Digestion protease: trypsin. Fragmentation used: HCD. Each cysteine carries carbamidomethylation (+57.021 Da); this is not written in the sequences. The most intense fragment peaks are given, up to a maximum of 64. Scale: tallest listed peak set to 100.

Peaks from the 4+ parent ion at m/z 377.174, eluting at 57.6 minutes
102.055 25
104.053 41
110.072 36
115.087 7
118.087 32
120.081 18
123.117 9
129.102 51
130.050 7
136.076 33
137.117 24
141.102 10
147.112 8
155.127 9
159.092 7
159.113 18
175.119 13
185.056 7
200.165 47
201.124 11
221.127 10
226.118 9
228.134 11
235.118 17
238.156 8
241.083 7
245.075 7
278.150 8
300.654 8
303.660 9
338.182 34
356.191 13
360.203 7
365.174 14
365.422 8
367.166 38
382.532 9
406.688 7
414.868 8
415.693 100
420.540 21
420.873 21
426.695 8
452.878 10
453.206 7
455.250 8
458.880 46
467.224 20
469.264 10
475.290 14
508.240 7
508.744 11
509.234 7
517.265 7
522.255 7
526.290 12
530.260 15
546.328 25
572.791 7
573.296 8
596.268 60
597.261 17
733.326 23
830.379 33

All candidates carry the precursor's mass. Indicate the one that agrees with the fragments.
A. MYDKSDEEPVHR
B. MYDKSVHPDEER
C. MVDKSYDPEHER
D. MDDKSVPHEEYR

Candidate D: MDDKSVPHEEYR. How many b and y ions match? 2 for A, 2 for B, 2 for C and 12 for D.

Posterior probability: 99%
Annotation: 415.693 = y6++ | 596.268 = y4+ | 458.880 = y11+++ | 104.053 = immonium M | 367.166 = y5++ | 110.072 = immonium H | 338.182 = y2+ | 136.076 = immonium Y | 830.379 = y6+ | 102.055 = immonium E | 733.326 = y5+ | 420.873 = y10+++ isotope | 420.540 = y10+++ | 467.224 = y3+ | 235.118 = internal PH | 175.119 = y1+ | 508.744 = y8++ | 573.296 = y9++ isotope | 572.791 = y9++ | 406.688 = y6-H2O++